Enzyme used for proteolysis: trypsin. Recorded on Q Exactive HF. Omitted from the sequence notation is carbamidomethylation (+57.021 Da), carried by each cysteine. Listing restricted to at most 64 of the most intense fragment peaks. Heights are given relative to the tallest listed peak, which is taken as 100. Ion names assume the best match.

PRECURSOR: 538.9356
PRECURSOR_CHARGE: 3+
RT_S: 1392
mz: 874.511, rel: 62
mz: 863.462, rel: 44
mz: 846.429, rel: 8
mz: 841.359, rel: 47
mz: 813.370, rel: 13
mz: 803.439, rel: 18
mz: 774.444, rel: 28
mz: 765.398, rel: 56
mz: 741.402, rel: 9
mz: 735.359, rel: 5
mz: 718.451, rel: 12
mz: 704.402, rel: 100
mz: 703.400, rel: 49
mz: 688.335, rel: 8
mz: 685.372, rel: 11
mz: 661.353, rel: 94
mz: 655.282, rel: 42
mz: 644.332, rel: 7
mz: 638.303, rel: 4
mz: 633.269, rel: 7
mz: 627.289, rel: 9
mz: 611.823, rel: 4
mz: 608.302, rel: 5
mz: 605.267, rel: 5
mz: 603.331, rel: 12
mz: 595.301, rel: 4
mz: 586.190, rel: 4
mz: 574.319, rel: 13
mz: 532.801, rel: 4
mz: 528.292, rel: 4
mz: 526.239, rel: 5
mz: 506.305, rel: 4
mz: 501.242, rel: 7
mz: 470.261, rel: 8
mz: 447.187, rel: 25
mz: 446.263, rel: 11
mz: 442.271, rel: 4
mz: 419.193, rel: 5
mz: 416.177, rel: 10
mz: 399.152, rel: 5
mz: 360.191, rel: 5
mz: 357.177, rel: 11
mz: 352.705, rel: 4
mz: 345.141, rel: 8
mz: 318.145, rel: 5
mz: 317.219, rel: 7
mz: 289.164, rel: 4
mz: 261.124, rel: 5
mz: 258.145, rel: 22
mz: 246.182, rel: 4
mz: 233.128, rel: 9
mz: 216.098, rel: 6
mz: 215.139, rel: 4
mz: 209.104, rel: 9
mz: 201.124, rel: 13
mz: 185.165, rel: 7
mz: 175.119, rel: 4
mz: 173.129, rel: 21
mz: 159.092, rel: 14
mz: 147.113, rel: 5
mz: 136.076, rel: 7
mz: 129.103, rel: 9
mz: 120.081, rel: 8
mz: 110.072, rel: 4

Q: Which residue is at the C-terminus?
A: It is lysine (K).

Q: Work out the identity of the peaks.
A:
661.353  y6
841.359  b7
655.282  b6
774.444  y7
447.187  internal PYGE
159.092  imm(W)
574.319  y5
813.370  a7
446.263  y4
416.177  internal SQEA
209.104  b2
129.103  y1-H2O
627.289  a6
345.141  internal SQE
136.076  imm(Y)
633.269  internal PYGEW
644.332  y6-NH3
317.219  y3
147.113  y1
526.239  b5
318.145  internal PYG
246.182  y2
110.072  imm(H)

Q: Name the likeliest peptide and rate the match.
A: AHPYGEWLSQEAVK (99%)

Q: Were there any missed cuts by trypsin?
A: Count: 0.